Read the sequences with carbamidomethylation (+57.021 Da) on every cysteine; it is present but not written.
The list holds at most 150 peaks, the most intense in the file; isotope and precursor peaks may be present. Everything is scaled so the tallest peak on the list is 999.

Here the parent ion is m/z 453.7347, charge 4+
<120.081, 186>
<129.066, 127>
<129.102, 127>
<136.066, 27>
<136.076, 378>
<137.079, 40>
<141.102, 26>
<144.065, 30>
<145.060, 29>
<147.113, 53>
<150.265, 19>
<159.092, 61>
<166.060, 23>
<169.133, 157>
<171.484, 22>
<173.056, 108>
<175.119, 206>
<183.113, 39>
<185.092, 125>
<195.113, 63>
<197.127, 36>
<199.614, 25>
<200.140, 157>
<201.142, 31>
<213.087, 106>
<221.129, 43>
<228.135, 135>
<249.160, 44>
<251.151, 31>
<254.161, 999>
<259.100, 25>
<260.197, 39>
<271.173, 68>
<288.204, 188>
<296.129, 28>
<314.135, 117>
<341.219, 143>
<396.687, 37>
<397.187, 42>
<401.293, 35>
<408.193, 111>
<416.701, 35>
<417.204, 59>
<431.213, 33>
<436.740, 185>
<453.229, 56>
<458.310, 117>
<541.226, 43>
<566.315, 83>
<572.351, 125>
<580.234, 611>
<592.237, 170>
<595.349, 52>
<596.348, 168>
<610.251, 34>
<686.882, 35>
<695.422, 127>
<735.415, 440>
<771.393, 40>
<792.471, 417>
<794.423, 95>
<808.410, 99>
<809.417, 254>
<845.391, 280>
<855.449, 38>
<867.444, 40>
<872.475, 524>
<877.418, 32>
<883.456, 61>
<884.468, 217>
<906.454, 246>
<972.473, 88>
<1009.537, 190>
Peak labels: y(1) +R at 175.119, y(2) +I at 288.204, y(3) +L at 401.293, y(4) +G at 458.310, y(5) +N at 572.351, y(6) +Y at 735.415, y(7) +H at 872.475, y(7)^2 at 436.740, y(8) +H at 1009.537, b(2) +GA at 129.066, y(2)-NH3 at 271.173, y(7)-NH3 at 855.449, int(PDT) at 314.135, immonium F at 120.081, immonium Y at 136.076, immonium Y+i at 137.079
First choice: GAPDTFTLHHYNGLIR 60%; alternatively GAPDTFTLHHYNGLLR 35%
Measured neutral mass: 1810.910 Da

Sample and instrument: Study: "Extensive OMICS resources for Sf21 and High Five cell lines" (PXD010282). The study covers Spodoptera frugiperda and Trichoplusia ni. Protease used: trypsin. Fragments with a clear isotope pattern were recalculated as singly charged ions.